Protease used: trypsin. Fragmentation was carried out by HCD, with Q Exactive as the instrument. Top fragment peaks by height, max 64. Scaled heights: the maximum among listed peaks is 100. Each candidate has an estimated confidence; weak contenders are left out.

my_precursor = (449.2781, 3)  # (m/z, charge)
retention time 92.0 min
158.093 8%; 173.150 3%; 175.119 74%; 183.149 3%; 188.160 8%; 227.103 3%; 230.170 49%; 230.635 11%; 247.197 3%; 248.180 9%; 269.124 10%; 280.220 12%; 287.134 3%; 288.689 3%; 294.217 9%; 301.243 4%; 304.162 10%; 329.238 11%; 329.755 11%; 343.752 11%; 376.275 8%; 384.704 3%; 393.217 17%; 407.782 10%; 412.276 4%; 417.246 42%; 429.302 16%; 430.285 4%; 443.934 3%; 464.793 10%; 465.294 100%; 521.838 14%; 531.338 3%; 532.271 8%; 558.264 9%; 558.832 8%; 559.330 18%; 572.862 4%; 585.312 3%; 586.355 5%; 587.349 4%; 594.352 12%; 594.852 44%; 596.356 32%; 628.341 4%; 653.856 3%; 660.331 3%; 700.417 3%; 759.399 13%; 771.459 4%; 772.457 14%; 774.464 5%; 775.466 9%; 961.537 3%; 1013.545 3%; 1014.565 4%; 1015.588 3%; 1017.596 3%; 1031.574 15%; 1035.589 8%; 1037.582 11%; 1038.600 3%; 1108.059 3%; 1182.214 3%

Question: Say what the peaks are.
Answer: 175.12 = y1 +R | 304.16 = y2 +E | 417.25 = y3 +L | 532.27 = y4 +D | 660.33 = y5 +Q | 759.40 = y6 +V | 294.22 = b1(2+) +[TMT6plex]-K[TMT6plex] | 343.75 = b2(2+) +V | 407.78 = b3(2+) +Q | 465.29 = b4(2+) +D | 521.84 = b5(2+) +L | 586.36 = b6(2+) +E | 158.09 = y1-NH3 | 287.13 = y2-NH3 | 230.17 = intact tag

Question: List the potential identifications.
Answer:
1. [TMT6plex]-K[TMT6plex]VQDLER	high